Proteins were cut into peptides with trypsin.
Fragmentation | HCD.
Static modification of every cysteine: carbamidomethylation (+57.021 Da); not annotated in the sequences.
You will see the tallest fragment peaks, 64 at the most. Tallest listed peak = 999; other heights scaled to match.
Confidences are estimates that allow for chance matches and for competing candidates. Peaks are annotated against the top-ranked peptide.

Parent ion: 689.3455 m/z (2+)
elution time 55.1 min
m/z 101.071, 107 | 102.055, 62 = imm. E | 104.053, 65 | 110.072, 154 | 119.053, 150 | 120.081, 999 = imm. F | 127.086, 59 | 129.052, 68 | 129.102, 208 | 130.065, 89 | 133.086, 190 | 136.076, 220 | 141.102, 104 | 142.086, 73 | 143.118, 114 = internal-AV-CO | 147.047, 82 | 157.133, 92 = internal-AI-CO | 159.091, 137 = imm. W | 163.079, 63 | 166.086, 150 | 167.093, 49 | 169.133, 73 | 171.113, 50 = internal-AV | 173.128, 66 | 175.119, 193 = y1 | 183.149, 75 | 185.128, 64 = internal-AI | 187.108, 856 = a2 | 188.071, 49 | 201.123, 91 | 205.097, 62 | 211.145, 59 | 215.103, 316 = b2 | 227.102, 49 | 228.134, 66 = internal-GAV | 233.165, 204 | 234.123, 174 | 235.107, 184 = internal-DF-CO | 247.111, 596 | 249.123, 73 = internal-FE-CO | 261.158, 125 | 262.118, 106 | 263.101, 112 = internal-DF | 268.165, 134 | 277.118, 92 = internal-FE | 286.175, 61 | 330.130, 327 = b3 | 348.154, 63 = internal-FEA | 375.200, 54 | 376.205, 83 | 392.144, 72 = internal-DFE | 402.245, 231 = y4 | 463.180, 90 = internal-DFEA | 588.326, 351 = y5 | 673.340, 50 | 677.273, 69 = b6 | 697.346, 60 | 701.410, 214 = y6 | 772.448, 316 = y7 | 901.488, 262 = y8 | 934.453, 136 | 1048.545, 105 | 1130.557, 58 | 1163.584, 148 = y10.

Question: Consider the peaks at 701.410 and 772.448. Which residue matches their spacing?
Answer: A residue mass of 71.037, that of alanine (A), matches the observed gap of 71.038.

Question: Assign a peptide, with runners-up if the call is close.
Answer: DVDFEAIWGAVR (0.99)